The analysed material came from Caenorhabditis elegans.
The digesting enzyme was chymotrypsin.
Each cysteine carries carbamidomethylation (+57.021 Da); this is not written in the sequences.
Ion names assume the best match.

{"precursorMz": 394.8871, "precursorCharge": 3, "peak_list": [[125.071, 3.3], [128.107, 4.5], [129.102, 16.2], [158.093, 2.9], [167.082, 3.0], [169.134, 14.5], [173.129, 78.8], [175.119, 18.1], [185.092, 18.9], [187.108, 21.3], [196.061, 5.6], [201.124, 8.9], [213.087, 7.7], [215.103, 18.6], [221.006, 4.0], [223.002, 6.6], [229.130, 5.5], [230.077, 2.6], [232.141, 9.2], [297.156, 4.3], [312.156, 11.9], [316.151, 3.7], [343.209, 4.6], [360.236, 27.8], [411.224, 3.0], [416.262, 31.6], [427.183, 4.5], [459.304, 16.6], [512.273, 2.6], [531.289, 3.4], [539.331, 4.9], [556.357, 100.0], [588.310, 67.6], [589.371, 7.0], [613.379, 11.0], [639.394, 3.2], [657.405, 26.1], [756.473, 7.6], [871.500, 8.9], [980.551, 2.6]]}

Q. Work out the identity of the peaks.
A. y1+ +R (175.119), y2+ +G (232.141), y3+ +K (360.236), y4+ +V (459.304), y5+ +P (556.357), y6+ +T (657.405), y7+ +V (756.473), y8+ +D (871.500), b2+ +DP (213.087), b3+ +V (312.156), b4+ +D (427.183), y1-NH3+ (158.093), y3-NH3+ (343.209), y5-NH3+ (539.331), y6-H2O+ (639.394), a2+ (185.092), internal-VT-CO (173.129), internal-VD-CO (187.108), internal-VT (201.124), internal-VD (215.103), internal-DVT (316.151), internal-PVDV (411.224), internal-PVDVT (512.273)

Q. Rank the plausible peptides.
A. DPVDVTPVKGR
Confidence: very high
Also possible: nothing close

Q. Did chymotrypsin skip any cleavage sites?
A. Zero missed sites.

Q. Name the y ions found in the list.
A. y1, y2, y3, y4, y5, y6, y7 and y8.

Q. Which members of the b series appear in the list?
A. b2, b3 and b4.